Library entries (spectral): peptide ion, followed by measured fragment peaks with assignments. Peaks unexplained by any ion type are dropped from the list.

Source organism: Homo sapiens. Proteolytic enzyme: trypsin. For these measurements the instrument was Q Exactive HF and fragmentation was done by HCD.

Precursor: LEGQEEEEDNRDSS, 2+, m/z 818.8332
186.088, 42 (int GQ)
193.082, 6 (y2)
215.139, 100 (a2)
241.082, 18 (int EE-H2O)
243.134, 84 (b2)
258.108, 11 (int QE)
259.093, 17 (int EE)
297.119, 32 (int EGQ-H2O)
300.156, 12 (b3)
315.130, 33 (int EGQ)
388.132, 6 (int EEE)
428.213, 7 (b4)
444.172, 13 (int EGQE)
464.211, 6 (y4)
557.259, 6 (b5)
560.244, 7 (y5-H2O)
578.253, 71 (y5)
693.279, 40 (y6)
804.309, 10 (y7-H2O)
822.322, 54 (y7)
933.353, 11 (y8-H2O)
951.365, 68 (y8)
1062.401, 16 (y9-H2O)
1080.406, 89 (y9)
1191.437, 24 (y10-H2O)
1209.452, 77 (y10)
1337.497, 10 (y11)
1394.531, 88 (y12)
1523.572, 13 (y13)
Certainty: 0.99

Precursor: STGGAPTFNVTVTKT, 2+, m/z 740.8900
120.081, 12 (F immonium)
141.066, 15 (int TG-H2O)
159.077, 12 (int TG)
161.092, 24 (a2)
171.077, 24 (b2-H2O)
171.113, 8 (int PT-CO)
181.097, 7 (int PT-H2O)
186.087, 23 (int GGA)
189.087, 22 (b2)
198.088, 6 (int TGG-H2O)
199.108, 14 (int PT)
201.124, 6 (int VT)
214.119, 7 (int NV)
216.098, 22 (int TGG)
228.098, 26 (b3-H2O)
230.150, 43 (y2-H2O)
248.161, 24 (y2)
285.119, 26 (b4-H2O)
287.135, 8 (int TGGA)
303.130, 27 (b4)
346.172, 28 (a5)
349.208, 19 (y3)
356.156, 27 (b5-H2O)
374.167, 18 (b5)
448.276, 7 (y4)
460.219, 18 (int PTFN)
549.325, 28 (y5)
554.307, 9 (y10²⁺)
559.287, 36 (int PTFNV)
660.335, 14 (int PTFNVT)
762.435, 12 (y7)
909.501, 20 (y8)
1010.554, 13 (y9)
1089.595, 9 (y10-H2O)
1107.604, 100 (y10)
1292.682, 9 (y13)
Certainty: 0.99

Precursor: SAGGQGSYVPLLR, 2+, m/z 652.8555
131.082, 21 (a2)
136.076, 36 (Y immonium)
159.076, 29 (b2)
175.119, 29 (y1)
186.087, 17 (int AGG)
243.109, 16 (int GGQ)
273.118, 15 (b4)
288.201, 13 (y2)
481.314, 29 (y4-NH3)
498.339, 100 (y4)
597.408, 34 (y5)
760.471, 49 (y6)
847.502, 26 (y7)
904.527, 99 (y8)
Certainty: 0.99